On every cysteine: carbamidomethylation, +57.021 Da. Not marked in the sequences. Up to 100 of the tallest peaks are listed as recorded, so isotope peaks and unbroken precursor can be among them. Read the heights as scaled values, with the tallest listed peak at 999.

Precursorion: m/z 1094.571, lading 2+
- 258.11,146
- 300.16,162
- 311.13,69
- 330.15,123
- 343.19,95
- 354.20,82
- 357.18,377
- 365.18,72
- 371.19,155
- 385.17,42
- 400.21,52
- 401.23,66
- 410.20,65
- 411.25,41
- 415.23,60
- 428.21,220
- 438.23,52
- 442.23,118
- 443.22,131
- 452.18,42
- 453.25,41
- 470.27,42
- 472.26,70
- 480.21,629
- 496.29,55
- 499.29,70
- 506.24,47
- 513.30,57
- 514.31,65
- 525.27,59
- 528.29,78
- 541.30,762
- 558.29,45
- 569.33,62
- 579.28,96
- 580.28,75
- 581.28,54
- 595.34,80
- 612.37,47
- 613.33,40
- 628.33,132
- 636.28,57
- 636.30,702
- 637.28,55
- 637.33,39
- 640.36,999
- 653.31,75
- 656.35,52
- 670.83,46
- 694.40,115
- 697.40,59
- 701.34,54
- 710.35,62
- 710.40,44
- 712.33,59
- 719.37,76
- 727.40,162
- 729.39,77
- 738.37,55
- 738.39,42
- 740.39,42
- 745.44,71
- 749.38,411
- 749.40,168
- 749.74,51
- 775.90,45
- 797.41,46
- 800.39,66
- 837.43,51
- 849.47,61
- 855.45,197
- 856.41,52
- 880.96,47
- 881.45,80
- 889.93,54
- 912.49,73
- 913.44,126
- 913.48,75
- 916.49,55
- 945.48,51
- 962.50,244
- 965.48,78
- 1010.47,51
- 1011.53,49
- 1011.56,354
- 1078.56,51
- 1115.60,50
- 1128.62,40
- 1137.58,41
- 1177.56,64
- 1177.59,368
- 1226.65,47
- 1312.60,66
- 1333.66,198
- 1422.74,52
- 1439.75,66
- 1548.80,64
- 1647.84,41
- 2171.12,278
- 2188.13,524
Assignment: unidentified
Precursor neutral mass: 2187.127 Da

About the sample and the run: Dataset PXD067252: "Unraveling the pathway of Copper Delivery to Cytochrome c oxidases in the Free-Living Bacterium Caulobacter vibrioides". Taxon: Caulobacter vibrioides NA1000. Conditions of this sample: strain: NA1000; material: whole cells. The proteins underwent trypsin digestion. What were the spectra measured on? timsTOF Pro.